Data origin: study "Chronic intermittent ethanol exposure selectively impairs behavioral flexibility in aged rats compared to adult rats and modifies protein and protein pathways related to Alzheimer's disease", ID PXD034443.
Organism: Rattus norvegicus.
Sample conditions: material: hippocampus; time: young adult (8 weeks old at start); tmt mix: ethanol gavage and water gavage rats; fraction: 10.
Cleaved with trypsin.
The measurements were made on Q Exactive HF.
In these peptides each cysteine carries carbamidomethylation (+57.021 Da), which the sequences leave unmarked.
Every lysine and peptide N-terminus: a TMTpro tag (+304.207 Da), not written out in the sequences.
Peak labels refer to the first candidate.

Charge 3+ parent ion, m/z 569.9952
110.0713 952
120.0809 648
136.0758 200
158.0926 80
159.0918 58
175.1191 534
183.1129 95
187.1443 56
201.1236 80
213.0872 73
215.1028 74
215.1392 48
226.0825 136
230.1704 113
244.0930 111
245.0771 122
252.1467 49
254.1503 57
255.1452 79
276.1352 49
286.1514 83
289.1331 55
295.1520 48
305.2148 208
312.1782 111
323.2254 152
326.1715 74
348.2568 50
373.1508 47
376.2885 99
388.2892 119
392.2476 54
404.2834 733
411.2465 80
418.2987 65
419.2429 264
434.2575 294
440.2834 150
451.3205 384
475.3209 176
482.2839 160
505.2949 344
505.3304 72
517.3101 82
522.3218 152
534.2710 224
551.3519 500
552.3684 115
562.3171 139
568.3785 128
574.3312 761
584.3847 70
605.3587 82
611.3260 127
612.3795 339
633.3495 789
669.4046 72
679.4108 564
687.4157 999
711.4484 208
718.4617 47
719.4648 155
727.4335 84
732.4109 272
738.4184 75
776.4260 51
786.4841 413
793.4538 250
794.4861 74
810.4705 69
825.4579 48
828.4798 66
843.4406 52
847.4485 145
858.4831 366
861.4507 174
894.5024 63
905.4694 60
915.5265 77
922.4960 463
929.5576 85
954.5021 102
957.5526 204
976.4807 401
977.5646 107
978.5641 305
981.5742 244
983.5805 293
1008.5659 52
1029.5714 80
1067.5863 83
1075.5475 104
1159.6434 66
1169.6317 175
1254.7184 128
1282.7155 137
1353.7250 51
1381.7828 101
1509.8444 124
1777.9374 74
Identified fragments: y1 175.1191, y4 517.3101, y5 574.3312, y6 687.4157, y7 786.4841, y8 915.5265, y9 1029.5714, b1 404.2834, b2 551.3519, b3 679.4108, b4 793.4538, b5 922.4960, y1-NH3 158.0926, y2-NH3 286.1514, y6-H2O 669.4046, b4-NH3 776.4260, b5-NH3 905.4694, a1 376.2885, a5 894.5024, imm F 120.0809, cleaved tag 305.2148
Proposed sequence: VFQNEVLGTLQR, 99%
Mods: only the fixed ones
Formula: C70[13C]7H127N19[15N]2O22
Monoisotopic mass: 1706.9640 Da
Precursor mass error: -0.1 ppm
Intensity explained: 36%
Protein match: Translation initiation factor eIF2B subunit epsilon (Eif2b5, Q64350)
Species: Rattus norvegicus
Precursor neutral mass: 1706.964 Da